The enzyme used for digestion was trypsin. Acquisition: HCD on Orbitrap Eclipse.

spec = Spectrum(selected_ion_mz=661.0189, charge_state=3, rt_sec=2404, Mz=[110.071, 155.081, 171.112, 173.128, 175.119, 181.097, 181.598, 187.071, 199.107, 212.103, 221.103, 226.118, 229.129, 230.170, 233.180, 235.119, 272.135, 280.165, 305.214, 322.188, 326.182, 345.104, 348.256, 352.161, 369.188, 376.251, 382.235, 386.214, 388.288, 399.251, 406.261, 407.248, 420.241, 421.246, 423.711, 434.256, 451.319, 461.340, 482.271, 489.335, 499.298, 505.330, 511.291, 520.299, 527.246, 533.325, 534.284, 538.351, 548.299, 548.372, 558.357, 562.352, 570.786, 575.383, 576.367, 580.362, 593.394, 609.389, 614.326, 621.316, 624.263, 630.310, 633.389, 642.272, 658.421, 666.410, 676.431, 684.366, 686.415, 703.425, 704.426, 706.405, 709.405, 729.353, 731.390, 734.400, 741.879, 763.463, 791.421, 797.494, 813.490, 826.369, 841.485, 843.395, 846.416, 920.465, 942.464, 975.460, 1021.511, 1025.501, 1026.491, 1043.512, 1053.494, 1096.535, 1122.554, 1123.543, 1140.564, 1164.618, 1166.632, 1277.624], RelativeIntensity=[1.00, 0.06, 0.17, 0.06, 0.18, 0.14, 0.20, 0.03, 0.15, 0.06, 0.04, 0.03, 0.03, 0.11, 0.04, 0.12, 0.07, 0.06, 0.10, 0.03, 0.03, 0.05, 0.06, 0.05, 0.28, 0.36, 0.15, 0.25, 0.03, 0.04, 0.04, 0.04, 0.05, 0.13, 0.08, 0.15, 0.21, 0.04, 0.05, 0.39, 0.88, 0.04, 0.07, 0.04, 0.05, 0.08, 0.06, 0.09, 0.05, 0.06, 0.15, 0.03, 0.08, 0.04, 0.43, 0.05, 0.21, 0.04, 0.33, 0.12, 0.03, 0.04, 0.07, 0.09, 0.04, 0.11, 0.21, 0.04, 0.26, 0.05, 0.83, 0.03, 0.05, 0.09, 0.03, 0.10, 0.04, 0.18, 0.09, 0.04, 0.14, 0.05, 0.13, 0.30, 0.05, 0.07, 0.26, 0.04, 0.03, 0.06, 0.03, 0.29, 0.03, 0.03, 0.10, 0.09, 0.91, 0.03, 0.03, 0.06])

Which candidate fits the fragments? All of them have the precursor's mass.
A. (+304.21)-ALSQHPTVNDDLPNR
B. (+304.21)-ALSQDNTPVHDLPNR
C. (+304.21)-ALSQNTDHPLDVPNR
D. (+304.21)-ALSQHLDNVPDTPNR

(+304.21)-ALSQHPTVNDDLPNR, option A. b and y ions matched in the spectrum: 20 for A, 11 for B, 7 for C and 11 for D.

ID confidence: 0.99
Assignments: 110.071 immonium H | 171.112 int PT-CO | 175.119 y1 | 181.097 int PT-H2O | 199.107 int PT | 212.103 int PN | 235.119 int HP | 272.135 y2-NH3 | 305.214 whole tag | 345.104 int NDD | 348.256 a1 | 369.188 y3-NH3 | 376.251 b1 | 386.214 y3 | 421.246 b5++ | 461.340 a2 | 482.271 y4-NH3 | 489.335 b2 | 499.298 y4 | 511.291 b7-H2O++ | 520.299 b7++ | 527.246 int PTVND | 548.372 a3 | 558.357 b3-H2O | 570.786 y10++ | 576.367 b3 | 614.326 y5 | 630.310 y11-H2O++ | 642.272 int PTVNDD | 676.431 a4 | 684.366 b10++ | 686.415 b4-H2O | 704.426 b4 | 729.353 y6 | 741.879 b11++ | 813.490 a5 | 826.369 y7-NH3 | 841.485 b5 | 843.395 y7 | 942.464 y8 | 1025.501 y9-H2O | 1026.491 y9-NH3 | 1043.512 y9 | 1122.554 y10-H2O | 1123.543 y10-NH3 | 1140.564 y10 | 1277.624 y11